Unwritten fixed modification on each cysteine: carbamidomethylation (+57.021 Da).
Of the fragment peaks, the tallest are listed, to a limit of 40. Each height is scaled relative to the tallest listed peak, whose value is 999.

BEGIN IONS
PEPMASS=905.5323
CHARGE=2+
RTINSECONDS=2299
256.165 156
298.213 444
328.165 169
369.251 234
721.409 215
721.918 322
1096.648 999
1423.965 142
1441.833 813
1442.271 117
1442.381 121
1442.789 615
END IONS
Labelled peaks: {"1096.648": "y11", "1441.833": "y14", "721.409": "y14^2+", "298.213": "b3", "369.251": "b4", "256.165": "int(LAA)"}
Suggested sequence: LLAAPTFPSAVALAQLAR
Confidence: 0.60
Observed mass: 1809.050 Da

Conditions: The sample was prepared from Myxococcus xanthus. The study asks how the diguanylate cyclase DmxA is recruited to the cell division site in Myxococcus xanthus and how its cytokinesis-timed c-di-GMP burst yields phenotypically similar daughter cells. Proximity labelling with miniTurbo-tagged baits (DmxA, FtsK) versus an sfGFP-miniTurbo control was used in cephalexin-treated cells to find divisome partners. Sample conditions: material: cells; treatment: biotin 100 µM and cephalexin 35 µg/ml; time: 4 h; medium: 1% CTT liquid medium; extract: streptavidin enrichment of biotinylated proteins, on-bead tryptic digest. The peptides come from proteins digested with trypsin. These are HCD spectra acquired on Orbitrap Exploris 480.